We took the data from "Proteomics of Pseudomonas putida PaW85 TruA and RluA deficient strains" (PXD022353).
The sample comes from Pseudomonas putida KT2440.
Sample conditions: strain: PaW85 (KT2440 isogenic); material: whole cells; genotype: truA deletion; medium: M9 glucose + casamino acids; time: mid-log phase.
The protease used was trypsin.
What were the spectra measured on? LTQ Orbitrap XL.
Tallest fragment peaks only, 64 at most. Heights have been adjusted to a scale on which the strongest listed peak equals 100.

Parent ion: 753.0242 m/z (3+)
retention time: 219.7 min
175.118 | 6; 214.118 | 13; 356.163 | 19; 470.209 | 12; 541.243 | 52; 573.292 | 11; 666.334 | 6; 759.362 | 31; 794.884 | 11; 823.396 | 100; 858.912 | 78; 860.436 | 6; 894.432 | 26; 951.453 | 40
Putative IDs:
- C[+39.9949]LVNAAGAWADRVAEQC[+57.0215]GVAR, possible
Matched peaks:
175.118 | 6 = y1; 214.118 | 13 = internal VN; 356.163 | 19 = b3; 470.209 | 12 = b4; 541.243 | 52 = b5; 573.292 | 11 = y10(2+); 666.334 | 6 = ?; 759.362 | 31 = y13(2+); 794.884 | 11 = y14(2+); 823.396 | 100 = y15(2+); 858.912 | 78 = y16(2+); 860.436 | 6 = ?; 894.432 | 26 = y17(2+); 951.453 | 40 = y18(2+)